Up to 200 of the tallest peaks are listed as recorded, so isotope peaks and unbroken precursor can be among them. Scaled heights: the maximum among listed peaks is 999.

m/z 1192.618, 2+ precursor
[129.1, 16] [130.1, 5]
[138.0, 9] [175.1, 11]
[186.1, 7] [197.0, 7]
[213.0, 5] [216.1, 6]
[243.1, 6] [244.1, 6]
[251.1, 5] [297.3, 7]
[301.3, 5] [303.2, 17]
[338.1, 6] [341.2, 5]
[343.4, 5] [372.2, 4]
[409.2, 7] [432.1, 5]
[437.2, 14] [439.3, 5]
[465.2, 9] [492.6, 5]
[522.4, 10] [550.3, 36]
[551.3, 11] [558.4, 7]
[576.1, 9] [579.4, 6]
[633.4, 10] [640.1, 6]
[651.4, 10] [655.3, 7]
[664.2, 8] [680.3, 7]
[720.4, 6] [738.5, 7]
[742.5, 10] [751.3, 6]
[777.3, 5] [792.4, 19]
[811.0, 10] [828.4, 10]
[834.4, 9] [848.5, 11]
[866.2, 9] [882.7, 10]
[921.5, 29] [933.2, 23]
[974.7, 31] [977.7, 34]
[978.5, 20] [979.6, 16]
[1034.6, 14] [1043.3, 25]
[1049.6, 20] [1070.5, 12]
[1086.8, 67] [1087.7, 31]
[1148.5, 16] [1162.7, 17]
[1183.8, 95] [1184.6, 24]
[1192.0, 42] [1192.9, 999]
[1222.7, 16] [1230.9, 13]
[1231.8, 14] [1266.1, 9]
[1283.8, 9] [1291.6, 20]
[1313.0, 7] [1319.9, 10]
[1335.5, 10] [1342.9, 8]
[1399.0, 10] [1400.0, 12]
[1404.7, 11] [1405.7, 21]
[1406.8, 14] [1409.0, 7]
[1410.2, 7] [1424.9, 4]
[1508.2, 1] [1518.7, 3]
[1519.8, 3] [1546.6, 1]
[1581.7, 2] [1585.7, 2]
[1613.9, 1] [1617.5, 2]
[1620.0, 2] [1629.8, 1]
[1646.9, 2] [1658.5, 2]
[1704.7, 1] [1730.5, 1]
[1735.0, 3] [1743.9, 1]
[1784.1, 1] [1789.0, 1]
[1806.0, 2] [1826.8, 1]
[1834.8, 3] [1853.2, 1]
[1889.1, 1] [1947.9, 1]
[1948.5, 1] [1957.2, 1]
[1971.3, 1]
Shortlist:
#1 LVSHLTSQLNELKEQMTEQR 0.99
PTMs: none | Elemental formula: C100H170N30O35S | Cleavages seen: 17 of 19 | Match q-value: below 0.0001 | Source protein: Inositol 1,4,5-trisphosphate-gated calcium channel ITPR3 (Itpr3, P70227) | Location: 2634-2653 | Order not fixed by the main ion series: L1-V2, M16-T17
Annotated peaks: 175.1 -> y1 +R, 303.2 -> y2 +Q, 432.1 -> y3 +E, 664.2 -> y5 +MT, 792.4 -> y6 +Q, 921.5 -> y7 +E, 1049.6 -> y8 +K, 1162.7 -> y9 +L, 1291.6 -> y10 +E, 1405.7 -> y11 +N, 1518.7 -> y12 +L, 974.7 -> y16^2, 1043.3 -> y17^2 +H, 1086.8 -> y18^2 +S, 213.0 -> b2 +LV, 437.2 -> b4 +SH, 550.3 -> b5 +L, 651.4 -> b6 +T, 738.5 -> b7 +S, 1222.7 -> b11, 633.4 -> b6-H2O, 720.4 -> b7-H2O, 848.5 -> b8-H2O, 409.2 -> a4, 522.4 -> a5, 1183.8 -> parent-H2O^2, 551.3 -> b5 isotope, 1406.8 -> y11 isotope, 1519.8 -> y12 isotope

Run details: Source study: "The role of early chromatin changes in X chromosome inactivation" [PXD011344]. Taxon: Mus musculus. The digesting enzyme was trypsin. The mass spectrometer used was Orbitrap Fusion, with HCD as the fragmentation method. Expect fragment mass errors of up to 0.5 m/z.